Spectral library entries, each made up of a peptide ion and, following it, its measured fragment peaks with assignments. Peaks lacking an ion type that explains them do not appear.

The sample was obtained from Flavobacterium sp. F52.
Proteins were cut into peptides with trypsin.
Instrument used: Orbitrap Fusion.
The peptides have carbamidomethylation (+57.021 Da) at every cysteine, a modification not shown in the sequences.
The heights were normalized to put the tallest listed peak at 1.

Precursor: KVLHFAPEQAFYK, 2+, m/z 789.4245
355.160 : 0.23 PEQ internal
478.309 : 0.26 b4
561.307 : 0.49 b10^2
619.302 : 0.64 y10^2
625.375 : 0.50 b5
634.841 : 0.42 b11^2
675.845 : 1.00 y11^2
696.415 : 0.45 b6
716.373 : 0.74 b12^2
780.414 : 0.41 parent-H2O^2
780.915 : 0.74 parent-NH3^2
882.432 : 0.73 y7
953.467 : 0.81 y8
Assignment confidence: 99%

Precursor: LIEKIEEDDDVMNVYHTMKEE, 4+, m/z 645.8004
387.190 : 0.21 y3-H2O
405.198 : 0.20 y3
469.205 : 0.36 y7^2
484.311 : 0.20 b4
500.270 : 0.27 EKIE internal
518.738 : 0.20 y8^2
575.764 : 0.34 y9^2
576.265 : 0.34 y9^2 isotope
637.282 : 0.76 y5
641.283 : 1.00 y10^2
641.317 : 0.20 b11-H2O^2
748.329 : 0.28 y12^2
774.350 : 0.38 y6
785.343 : 0.41 y19^3
823.034 : 0.34 y20^3
863.354 : 0.21 y14^2
937.404 : 0.30 y7
Assignment confidence: 99%